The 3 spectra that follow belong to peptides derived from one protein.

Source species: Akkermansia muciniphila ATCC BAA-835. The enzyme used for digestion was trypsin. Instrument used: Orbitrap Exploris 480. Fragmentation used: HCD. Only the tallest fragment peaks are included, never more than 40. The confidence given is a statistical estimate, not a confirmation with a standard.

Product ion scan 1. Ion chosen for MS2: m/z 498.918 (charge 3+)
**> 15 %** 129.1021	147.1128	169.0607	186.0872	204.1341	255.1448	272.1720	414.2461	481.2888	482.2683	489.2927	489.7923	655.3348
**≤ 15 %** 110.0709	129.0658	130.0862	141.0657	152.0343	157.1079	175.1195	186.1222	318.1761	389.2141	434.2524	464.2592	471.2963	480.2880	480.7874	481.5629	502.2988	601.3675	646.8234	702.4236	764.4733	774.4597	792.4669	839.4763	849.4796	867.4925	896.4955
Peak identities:
y1+: 147.1128
y2+: 204.1341
y3+: 318.1761
y4+: 389.2141
y5+: 502.2988
y6+: 601.3675
y8+: 839.4763
y9+: 896.4955
y14++: 655.3348
b2+: 186.0872
y1-H2O+: 129.1021
y1-NH3+: 130.0862
y2-H2O+: 186.1222
y14-NH3++: 646.8234
b2-NH3+: 169.0607
immonium H: 110.0709
Match: GQGGNNAGHTVIANGK [high]

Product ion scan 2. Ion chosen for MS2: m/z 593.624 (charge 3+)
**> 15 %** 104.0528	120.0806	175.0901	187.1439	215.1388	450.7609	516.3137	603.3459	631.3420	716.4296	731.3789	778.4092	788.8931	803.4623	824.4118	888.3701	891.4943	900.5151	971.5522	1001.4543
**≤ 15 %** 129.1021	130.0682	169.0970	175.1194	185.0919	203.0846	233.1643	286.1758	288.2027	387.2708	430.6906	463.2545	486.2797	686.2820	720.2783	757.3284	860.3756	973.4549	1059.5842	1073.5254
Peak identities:
y1+: 175.1194
y2+: 288.2027
y3+: 387.2708
y4+: 516.3137
y5+: 631.3420
y6+: 778.4092
y7+: 891.4943
y9+: 1059.5842
y12++: 731.3789
y13++: 788.8931
y14++: 824.4118
b2+: 203.0846
b6+: 720.2783
b8+: 888.3701
b9+: 1001.4543
a2+: 175.0901
a8+: 860.3756
a9+: 973.4549
int PA: 169.0970
immonium M: 104.0528
immonium F: 120.0806
Match: MADMRDPAIFDEVLR [high]
Probable co-eluting peptide: TLAPSISDILR, 2+, precursor 593.35. Ions: b2+ 215.1388, b3+ 286.1758, y5+ 603.3459, y6+ 716.4296, y7+ 803.4623, y8+ 900.5151, y9+ 971.5522

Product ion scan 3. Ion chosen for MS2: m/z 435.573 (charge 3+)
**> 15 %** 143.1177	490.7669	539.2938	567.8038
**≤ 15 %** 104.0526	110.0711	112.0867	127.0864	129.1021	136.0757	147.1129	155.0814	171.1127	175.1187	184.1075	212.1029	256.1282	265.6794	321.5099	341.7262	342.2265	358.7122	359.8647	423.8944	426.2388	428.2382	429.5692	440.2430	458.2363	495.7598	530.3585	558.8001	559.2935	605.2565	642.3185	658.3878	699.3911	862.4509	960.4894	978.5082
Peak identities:
y1+: 175.1187
y4++: 265.6794
y6++: 358.7122
y7++: 440.2430
y8++: 490.7669
y9++: 539.2938
y9+++: 359.8647
y10++: 567.8038
b2+: 171.1127
b5+: 426.2388
y6-NH3+: 699.3911
y7-NH3+: 862.4509
y10-H2O++: 558.8001
y10-NH3++: 559.2935
b7-H2O+: 642.3185
a2+: 143.1177
prec-H2O+++: 429.5692
int GP-CO: 127.0864
int GP: 155.0814
int GPT: 256.1282
immonium R-NH3: 112.0867
immonium Y: 136.0757
Match: GIGPTYADKARR [high]

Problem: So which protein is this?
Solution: Adenylosuccinate synthetase (purA, B2UPQ6).

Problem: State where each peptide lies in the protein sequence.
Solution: GQGGNNAGHTVIANGK (32-47), GIGPTYADKARR (132-143), MADMRDPAIFDEVLR (148-162).

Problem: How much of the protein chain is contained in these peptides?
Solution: Of the 423 residues in the protein, the peptides cover 43, or 10%.